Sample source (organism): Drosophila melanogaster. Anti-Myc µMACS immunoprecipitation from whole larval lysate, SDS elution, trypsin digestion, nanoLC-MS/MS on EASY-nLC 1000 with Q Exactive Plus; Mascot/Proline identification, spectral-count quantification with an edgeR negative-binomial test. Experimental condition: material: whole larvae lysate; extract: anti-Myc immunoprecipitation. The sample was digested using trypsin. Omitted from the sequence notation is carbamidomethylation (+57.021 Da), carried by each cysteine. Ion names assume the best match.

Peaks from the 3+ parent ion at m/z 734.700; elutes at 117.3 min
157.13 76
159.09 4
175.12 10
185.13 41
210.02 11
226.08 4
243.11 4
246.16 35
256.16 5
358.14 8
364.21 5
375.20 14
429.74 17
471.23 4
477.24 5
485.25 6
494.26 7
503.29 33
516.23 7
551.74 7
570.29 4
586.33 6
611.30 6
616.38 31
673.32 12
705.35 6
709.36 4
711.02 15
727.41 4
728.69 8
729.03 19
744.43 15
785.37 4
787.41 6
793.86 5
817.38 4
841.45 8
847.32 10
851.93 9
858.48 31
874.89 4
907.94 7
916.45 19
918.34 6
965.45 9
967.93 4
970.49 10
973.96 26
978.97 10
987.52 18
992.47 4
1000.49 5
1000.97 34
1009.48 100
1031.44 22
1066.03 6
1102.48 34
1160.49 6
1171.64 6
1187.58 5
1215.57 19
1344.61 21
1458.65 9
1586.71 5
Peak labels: 157.13: a2; 175.12: y1; 185.13: b2; 243.11: internal NQ; 246.16: y2; 256.16: b3; 364.21: y6-NH3++; 375.20: y3; 429.74: y7++; 494.26: y8++; 503.29: y4; 516.23: b9++; 551.74: b10++; 586.33: y10++; 616.38: y5; 673.32: y17+++; 709.36: y12++; 711.02: y18+++; 727.41: y6-NH3; 728.69: precursor-H2O+++; 729.03: precursor-NH3+++; 744.43: y6; 785.37: b7; 787.41: y13++; 793.86: b14++; 841.45: y7-NH3; 851.93: y14++; 858.48: y7; 907.94: y15-NH3++; 916.45: y15++; 965.45: y16-NH3++; 970.49: y8-NH3; 973.96: y16++; 978.97: b17++; 987.52: y8; 1000.49: y17-H2O++; 1000.97: y17-NH3++; 1009.48: y17++; 1031.44: b9; 1066.03: y18++; 1102.48: b10; 1171.64: y10; 1187.58: a11; 1215.57: b11; 1344.61: b12; 1458.65: b13; 1586.71: b14
Sequences that fit: {"ALADEERMDALENQLKEAR": "99%"}
Chemical formula: C90H152N28O34S
Monoisotopic mass: 2201.0746 Da
Share of listed intensity explained: 89%
Cleavages seen: 17 of 18